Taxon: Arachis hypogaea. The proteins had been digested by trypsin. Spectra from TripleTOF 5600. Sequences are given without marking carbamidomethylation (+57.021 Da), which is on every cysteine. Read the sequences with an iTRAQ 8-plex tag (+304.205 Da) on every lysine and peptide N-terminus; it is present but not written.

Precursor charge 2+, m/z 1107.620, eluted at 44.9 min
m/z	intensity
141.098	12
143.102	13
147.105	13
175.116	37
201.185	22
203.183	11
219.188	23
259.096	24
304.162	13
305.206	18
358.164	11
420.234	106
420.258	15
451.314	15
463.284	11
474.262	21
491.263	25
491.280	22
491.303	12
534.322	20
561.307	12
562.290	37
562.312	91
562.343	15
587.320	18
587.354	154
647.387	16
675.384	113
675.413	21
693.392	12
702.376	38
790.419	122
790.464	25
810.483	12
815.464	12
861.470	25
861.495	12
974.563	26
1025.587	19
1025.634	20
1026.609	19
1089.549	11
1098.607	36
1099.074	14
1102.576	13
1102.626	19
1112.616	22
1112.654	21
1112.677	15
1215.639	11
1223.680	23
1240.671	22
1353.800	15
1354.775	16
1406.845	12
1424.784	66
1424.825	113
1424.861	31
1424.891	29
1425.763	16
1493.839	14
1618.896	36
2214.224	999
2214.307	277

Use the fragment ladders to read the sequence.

Precursor neutral mass is 2213.225 Da (m/z 1107.620, charge state 2+).

Series: y; read from: C-terminus; start: water plus a proton (19.018):
y1 175.116: +156.098 = R
y2 304.162: +129.046 = E
y4 474.262: +170.100 = perhaps A + V, or G + L/I (order unknown)
y5 587.354: +113.092 = L/I
y6 702.376: +115.022 = D
y7 815.464: +113.088 = L/I
y9 1025.587: +210.123 = perhaps L/I + P (order unknown)
y10 1112.616: +87.029 = S
y11 1240.671: +128.055 = Q
From the last y ion up to MH+: 973.56 = an unread stretch

b ions read from the N-terminal end; the starting point is a proton (1.007):
b1 420.234: +419.227 = D with the terminal +304.21
b2 491.280: +71.046 = A
b3 562.312: +71.032 = A
b5 790.419: +228.107 = perhaps D + L/I, or E + V, or M + P (order unknown)
b6 861.470: +71.051 = A
b7 974.563: +113.093 = L/I
b8 1102.626: +128.063 = Q

That gives DAA[gap 228.107]ALQS[gap 210.123]LDL[gap 170.100]ER; these steps do not settle the rest. L stands for leucine or isoleucine, which have the same mass.

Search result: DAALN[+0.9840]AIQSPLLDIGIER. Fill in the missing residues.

228.107: LN[+0.9840], 228.111 by calculation
210.123: PL, 210.137 by calculation
170.100: GI, 170.106 by calculation
Total: 2213.221 Da calculated, 2213.225 Da from the precursor.

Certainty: 98%
Explained peaks: 175.12 y1, 304.16 y2, 420.23 b1, 463.28 a2, 474.26 y4, 491.28 b2, 534.32 a3, 562.31 b3, 587.35 y5, 702.38 y6, 790.42 b5, 815.46 y7, 861.47 b6, 974.56 b7, 1025.59 y9, 1098.61 p-H2O++, 1102.63 b8, 1112.62 y10, 1223.68 y11-NH3, 1240.67 y11, 1353.80 y12, 1424.83 y13, 2214.22 p